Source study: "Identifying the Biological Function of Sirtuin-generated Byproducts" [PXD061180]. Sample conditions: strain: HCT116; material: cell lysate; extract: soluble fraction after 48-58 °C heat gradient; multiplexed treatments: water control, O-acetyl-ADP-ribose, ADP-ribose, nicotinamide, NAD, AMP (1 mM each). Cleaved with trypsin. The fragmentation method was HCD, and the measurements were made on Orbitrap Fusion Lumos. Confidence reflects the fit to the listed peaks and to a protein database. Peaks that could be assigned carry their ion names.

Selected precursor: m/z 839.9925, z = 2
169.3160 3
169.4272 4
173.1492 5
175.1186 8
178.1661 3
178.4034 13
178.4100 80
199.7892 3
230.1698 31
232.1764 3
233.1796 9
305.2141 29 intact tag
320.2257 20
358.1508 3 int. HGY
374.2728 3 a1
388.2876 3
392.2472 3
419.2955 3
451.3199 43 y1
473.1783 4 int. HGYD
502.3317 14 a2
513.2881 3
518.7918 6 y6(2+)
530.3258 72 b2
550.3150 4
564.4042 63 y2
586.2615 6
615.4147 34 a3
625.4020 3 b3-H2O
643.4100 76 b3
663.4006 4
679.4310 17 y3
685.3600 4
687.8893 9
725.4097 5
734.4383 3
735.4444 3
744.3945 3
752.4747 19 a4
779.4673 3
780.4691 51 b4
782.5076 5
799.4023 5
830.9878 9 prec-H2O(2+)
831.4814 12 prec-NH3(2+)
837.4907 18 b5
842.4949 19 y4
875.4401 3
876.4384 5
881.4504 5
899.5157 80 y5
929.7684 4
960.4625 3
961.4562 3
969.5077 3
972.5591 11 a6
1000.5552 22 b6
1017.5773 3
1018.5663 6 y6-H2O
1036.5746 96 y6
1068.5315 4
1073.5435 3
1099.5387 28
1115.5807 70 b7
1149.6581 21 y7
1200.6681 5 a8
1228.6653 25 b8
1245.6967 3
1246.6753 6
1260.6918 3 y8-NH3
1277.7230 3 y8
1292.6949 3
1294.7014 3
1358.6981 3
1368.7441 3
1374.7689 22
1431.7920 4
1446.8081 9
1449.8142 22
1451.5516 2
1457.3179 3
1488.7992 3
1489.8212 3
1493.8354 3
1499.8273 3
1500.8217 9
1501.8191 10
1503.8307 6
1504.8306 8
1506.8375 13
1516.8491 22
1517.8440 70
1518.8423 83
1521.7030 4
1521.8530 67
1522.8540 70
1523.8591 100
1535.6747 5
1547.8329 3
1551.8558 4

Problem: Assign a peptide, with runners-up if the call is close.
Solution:
- (+304.21)-PQIHGYDLK(+304.21) [confident]

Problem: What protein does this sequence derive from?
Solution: Elongator complex protein 2 (ELP2, Q6IA86), residues 434 to 442.

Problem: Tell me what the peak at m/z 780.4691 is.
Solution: Peak m/z 780.4691 -> b4: the first 4 residues (PQIH), charge 1+.

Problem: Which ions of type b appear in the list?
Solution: b2, b3, b4, b5, b6, b7 and b8.

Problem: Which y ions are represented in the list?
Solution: y1, y2, y3, y4, y5, y6, y7 and y8.